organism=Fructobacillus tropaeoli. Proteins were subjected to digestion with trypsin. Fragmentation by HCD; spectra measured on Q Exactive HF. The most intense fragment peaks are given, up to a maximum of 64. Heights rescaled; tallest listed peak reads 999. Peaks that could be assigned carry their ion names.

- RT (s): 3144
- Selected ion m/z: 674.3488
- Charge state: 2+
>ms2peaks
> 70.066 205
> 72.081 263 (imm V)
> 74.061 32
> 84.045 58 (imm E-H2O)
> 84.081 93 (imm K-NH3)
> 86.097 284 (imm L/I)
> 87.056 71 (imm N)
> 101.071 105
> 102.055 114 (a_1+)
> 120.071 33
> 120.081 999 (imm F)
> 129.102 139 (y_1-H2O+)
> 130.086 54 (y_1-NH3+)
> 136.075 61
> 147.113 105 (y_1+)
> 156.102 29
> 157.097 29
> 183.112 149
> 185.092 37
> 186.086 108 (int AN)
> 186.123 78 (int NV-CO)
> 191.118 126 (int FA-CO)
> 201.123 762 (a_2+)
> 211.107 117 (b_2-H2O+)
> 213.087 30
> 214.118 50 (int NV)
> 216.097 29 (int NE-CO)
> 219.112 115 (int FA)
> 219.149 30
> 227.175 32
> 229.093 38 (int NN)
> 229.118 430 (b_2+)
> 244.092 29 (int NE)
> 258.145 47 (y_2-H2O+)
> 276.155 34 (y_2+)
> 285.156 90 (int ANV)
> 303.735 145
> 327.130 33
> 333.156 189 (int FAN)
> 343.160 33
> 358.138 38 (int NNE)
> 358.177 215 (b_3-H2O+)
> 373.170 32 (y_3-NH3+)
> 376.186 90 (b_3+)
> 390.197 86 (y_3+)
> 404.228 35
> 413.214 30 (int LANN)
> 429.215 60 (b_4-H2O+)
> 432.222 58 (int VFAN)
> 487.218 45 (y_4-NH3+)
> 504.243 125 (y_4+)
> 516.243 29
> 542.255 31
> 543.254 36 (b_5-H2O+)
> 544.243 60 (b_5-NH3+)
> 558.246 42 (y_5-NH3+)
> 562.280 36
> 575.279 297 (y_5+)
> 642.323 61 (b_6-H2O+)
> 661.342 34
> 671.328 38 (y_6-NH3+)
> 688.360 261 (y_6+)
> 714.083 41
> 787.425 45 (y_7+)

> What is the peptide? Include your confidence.
EVFANVLANNEK, probability 99%

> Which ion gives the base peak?
That's imm F at m/z 120.081, in other words the immonium ion of phenylalanine.